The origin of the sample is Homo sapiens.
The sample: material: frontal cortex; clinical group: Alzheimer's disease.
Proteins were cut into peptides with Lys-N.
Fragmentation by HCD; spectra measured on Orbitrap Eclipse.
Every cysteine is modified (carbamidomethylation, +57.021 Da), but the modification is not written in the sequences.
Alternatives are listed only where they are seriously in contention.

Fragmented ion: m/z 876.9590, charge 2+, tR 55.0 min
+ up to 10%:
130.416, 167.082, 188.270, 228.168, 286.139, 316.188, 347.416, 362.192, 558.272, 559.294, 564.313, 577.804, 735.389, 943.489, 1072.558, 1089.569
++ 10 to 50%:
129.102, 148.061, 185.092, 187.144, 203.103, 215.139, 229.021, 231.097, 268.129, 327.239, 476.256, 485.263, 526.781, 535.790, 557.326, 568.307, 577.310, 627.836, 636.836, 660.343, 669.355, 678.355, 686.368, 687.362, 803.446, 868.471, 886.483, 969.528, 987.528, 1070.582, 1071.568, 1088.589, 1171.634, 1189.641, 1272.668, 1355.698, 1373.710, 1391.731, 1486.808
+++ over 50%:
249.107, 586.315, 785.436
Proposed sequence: KVVTEEVTTTTTTITE
Match confidence: near certain
Close rivals: none in contention
Calculated mass: 1751.9040 Da; Backbone bonds with an ion: 12 of 15; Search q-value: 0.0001; Source protein: Ankyrin-2 (ANK2, Q01484); Organism: Homo sapiens
Annotation: 148.06 -> y1; 249.11 -> y2; 362.19 -> y3; 228.17 -> b2; 327.24 -> b3; 557.33 -> b5; 686.37 -> b6; 785.44 -> b7; 886.48 -> b8; 987.53 -> b9; 1088.59 -> b10; 1189.64 -> b11; 1391.73 -> b13; 803.45 -> b15(2+); 231.10 -> y2-H2O; 669.36 -> b6-NH3; 868.47 -> b8-H2O; 969.53 -> b9-H2O; 485.26 -> b9-H2O(2+); 1070.58 -> b10-H2O; 1071.57 -> b10-NH3; 535.79 -> b10-H2O(2+); 1171.63 -> b11-H2O; 586.32 -> b11-H2O(2+); 1272.67 -> b12-H2O; 636.84 -> b12-H2O(2+); 1373.71 -> b13-H2O; 687.36 -> b13-H2O(2+); 1486.81 -> b14-H2O; 185.09 -> TT-H2O internal; 187.14 -> TI-CO internal; 203.10 -> TT internal; 215.14 -> TI internal; 316.19 -> TTI internal